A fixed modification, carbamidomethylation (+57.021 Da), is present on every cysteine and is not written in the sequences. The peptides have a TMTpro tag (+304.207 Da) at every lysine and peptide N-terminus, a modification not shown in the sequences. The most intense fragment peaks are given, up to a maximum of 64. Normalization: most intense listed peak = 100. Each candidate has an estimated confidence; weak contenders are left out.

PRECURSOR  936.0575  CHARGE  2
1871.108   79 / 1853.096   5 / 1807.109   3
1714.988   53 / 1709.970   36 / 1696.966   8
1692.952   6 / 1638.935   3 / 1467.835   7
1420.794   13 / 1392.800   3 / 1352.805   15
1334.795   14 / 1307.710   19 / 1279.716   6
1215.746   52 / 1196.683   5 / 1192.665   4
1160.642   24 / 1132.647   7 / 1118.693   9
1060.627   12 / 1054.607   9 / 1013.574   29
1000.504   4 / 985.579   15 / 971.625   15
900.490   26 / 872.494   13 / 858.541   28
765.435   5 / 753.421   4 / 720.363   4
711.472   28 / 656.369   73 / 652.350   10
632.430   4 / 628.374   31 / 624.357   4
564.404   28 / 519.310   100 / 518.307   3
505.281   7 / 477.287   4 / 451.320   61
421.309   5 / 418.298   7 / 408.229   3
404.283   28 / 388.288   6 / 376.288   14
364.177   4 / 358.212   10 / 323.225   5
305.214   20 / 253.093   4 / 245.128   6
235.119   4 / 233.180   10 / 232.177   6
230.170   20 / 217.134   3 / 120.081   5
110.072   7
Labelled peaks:
451.320 → y1
564.404 → y2
711.472 → y3
858.541 → y4
971.625 → y5
1118.693 → y6
1215.746 → y7
1352.805 → y8
1467.835 → y9
404.283 → b1
519.310 → b2
656.369 → b3
753.421 → b4
900.490 → b5
1013.574 → b6
1160.642 → b7
1307.710 → b8
1420.794 → b9
376.288 → a1
628.374 → a3
872.494 → a5
985.579 → a6
1132.647 → a7
1279.716 → a8
1392.800 → a9
1871.108 → parent
217.134 → internal-PF-CO
235.119 → internal-HP
245.128 → internal-PF
253.093 → internal-DH
358.212 → internal-PFL
408.229 → internal-FLF
505.281 → internal-PFLF
652.350 → internal-PFLFF
765.435 → internal-PFLFFI
110.072 → imm. H
120.081 → imm. F
305.214 → tag ion
Rank 1: VDHPFLFFIK (0.99)
Modified residues: only the fixed ones
Chemical formula: C81[13C]14H141N15[15N]4O19
Calculated mass: 1870.1002 Da
Error: +0.1 ppm
Explained intensity: 77%
Bond coverage: 9 of 9
Protein match: Leukocyte elastase inhibitor (LOC103051813, A0A9F5IG69)
Position in protein: 354-363
Protein's organism: Python bivittatus
Measured neutral mass: 1870.100 Da
Order taken from the database: none

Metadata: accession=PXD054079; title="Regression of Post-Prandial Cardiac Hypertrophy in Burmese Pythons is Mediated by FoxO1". The biological source of the sample is Python bivittatus. The digesting enzyme was trypsin. The spectra were recorded on Q Exactive HF-X. Fragment m/z values are singly charged equivalents where a charge could be assigned, and as recorded otherwise.